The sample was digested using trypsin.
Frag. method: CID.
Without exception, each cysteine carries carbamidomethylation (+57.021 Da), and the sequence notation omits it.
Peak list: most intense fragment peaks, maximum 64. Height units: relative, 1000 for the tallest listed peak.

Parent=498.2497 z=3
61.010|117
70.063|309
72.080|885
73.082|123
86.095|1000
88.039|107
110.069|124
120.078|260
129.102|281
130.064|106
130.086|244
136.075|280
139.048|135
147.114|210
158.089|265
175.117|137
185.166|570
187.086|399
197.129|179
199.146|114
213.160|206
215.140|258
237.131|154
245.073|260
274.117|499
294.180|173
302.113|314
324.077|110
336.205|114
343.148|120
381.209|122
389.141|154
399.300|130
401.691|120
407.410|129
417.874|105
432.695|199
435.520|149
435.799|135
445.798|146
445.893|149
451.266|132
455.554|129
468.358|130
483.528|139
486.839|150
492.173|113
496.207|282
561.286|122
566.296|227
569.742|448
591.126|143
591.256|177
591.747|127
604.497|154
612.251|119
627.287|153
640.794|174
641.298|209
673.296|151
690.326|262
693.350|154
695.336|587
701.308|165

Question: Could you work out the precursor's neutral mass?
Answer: First m/z − 1.00728, then × 3: 1491.727 Da.

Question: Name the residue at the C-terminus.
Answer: Lysine, symbol K.

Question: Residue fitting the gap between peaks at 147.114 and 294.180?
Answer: The gap is 147.066, which matches phenylalanine (F), residue mass 147.068.

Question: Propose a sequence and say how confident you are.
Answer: LVVHEDVYDEFK
How sure: confident

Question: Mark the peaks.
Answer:
- 72.08: Imm-V
- 73.08: Imm-V iso1
- 86.10: Imm-L/I
- 88.04: Imm-D
- 110.07: Imm-H
- 120.08: Imm-F
- 129.10: y1-H2O
- 130.09: y1-NH3
- 136.08: Imm-Y
- 147.11: y1
- 185.17: a2
- 213.16: b2
- 294.18: y2
- 336.21: int(VVH)
- 591.26: y9^2+
- 640.79: y10^2+
- 641.30: y10^2+ iso1
- 690.33: y11^2+
- 693.35: b6
- 701.31: y5

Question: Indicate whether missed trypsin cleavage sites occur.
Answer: No site was missed.